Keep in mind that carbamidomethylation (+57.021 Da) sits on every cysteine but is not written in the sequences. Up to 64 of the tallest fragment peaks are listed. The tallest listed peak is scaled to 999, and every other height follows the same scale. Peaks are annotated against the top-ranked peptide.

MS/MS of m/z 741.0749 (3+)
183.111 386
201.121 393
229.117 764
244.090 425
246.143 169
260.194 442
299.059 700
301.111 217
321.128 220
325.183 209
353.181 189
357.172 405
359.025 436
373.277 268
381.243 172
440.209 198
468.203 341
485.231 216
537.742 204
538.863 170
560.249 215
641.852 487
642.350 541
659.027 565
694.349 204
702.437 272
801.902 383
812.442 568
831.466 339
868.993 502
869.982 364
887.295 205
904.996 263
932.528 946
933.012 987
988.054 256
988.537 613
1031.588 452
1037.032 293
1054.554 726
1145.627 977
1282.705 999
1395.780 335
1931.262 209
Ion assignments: 260.194 is y(2)+, 373.277 is y(3)+, 702.437 is y(6)+, 831.466 is y(7)+, 932.528 is y(8)+, 1031.588 is y(9)+, 1145.627 is y(10)+, 1282.705 is y(11)+, 641.852 is y(11)++, 1395.780 is y(12)+, 812.442 is y(14)++, 868.993 is y(15)++, 933.012 is y(17)++, 1054.554 is y(19)++, 229.117 is b(2)+, 357.172 is b(3)+, 485.231 is b(5)+, 988.054 is y(18)-H2O++, 988.537 is y(18)-NH3++, 468.203 is b(5)-NH3+, 201.121 is a(2)+, 244.090 is internal DQ, 301.111 is internal DQG, 642.350 is y(11)++ isotope
Suggested sequence: IDQGAIDLLHNVTELTDLLK
Estimated probability: 0.99
Modified residues: none
Mass error: +1.2 ppm
Intensity explained: 68%
Species: Homo sapiens
Measured neutral mass: 2220.203 Da

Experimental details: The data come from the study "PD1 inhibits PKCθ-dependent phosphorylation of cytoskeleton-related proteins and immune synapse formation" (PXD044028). The sample originates from Homo sapiens. Recorded for this sample: material: primary CD4 T cells; extract: anti-PKCθ immunoprecipitation. Cleavage enzyme: trypsin.